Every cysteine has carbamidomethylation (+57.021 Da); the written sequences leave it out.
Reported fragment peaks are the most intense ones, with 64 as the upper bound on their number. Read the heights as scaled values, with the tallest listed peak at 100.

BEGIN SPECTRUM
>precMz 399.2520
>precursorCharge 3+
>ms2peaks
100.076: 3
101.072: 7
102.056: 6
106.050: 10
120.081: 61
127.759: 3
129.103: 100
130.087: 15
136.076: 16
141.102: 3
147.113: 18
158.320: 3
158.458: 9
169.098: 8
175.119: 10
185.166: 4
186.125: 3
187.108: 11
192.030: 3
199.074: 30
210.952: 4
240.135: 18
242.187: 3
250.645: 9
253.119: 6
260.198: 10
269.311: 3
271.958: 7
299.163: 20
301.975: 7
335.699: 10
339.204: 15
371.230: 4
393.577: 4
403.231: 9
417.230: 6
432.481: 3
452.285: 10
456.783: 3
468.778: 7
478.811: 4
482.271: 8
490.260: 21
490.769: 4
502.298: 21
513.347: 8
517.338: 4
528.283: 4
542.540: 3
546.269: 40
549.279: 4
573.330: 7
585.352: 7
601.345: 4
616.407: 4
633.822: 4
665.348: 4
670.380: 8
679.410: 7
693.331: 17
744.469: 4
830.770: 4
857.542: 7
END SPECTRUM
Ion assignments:
m/z 147.11: y_1
m/z 260.20: y_2
m/z 517.34: y_4
m/z 616.41: y_5
m/z 744.47: y_6
m/z 857.54: y_7
m/z 478.81: y_8 2+
m/z 240.14: b_2
m/z 339.20: b_3
m/z 452.29: b_4
m/z 679.41: b_6
m/z 468.78: b_8 2+
m/z 129.10: y_1-H2O
m/z 130.09: y_1-NH3
m/z 242.19: y_2-H2O
m/z 371.23: y_3-H2O
m/z 393.58: precursor-NH3 3+
m/z 101.07: imm Q
m/z 102.06: imm E
Shortlist:
1. (-17.03)-QKVIQVKEIK, probability 99%
PTMs: cyclisation to pyroglutamate on the N-terminus
Mass error: +0.5 ppm
Matched intensity: 36%
Backbone bonds with an ion: 7 of 9
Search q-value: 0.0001
Source protein: Translation initiation factor IF-3 (infC, P0A709)
Protein positions: 88-97
Taxon: Escherichia coli
Precursor neutral mass: 1194.734 Da

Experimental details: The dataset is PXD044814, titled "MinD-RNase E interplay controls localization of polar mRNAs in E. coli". Sample origin: Escherichia coli. Experimental condition: strain: chi1488 (minicell-producing); material: minicells (cell poles); extract: anti-GFP pull-down of MS2-GFP-bound RNA, on-bead tryptic digest. The peptides come from proteins digested with trypsin. The spectra were recorded on Q Exactive Plus. Charge deconvolution was applied to those fragments whose charge was readable.